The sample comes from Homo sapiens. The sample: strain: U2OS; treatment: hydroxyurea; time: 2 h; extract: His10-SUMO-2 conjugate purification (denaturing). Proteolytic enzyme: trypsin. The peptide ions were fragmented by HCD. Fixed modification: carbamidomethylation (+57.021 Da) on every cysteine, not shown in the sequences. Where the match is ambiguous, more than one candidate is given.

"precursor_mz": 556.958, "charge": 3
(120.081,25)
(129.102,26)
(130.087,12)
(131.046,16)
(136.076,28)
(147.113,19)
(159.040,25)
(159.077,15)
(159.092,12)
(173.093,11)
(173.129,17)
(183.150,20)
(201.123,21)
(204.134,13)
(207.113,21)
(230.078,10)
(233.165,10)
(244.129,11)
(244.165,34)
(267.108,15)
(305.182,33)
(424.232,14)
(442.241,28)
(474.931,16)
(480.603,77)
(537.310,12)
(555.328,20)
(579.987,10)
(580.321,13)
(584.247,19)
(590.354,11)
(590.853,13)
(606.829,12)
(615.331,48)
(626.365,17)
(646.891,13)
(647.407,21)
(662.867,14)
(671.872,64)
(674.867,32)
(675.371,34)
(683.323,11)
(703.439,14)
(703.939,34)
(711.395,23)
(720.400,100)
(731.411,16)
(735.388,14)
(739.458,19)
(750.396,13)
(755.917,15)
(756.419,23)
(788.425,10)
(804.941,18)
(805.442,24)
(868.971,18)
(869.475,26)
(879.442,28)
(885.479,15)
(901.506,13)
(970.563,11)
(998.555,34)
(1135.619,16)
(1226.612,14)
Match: [+43.0058]-DAPLFRNWAIHTGK, high, 99%
Formula: C76H113N23O20
Theoretical neutral mass: 1667.8532 Da
Share of listed intensity explained: 46%
Bonds covered: 10 of 13
Fragment assignments: 120.08 imm F, 129.10 y(1)-18, 130.09 y(1)-17, 131.05 a(1), 147.11 y(1), 159.04 b(1), 159.09 imm W, 204.13 y(2), 230.08 b(2), 305.18 y(3), 424.23 y(4)-18, 442.24 y(4), 480.60 y(12)^3+, 537.31 y(5)-18, 555.33 y(5), 615.33 y(10)^2+, 626.37 y(6), 662.87 y(11)-18^2+, 671.87 y(11)^2+, 711.40 y(12)-18^2+, 720.40 y(12)^2+, 755.92 y(13)^2+, 756.42 y(13)^2+ iso1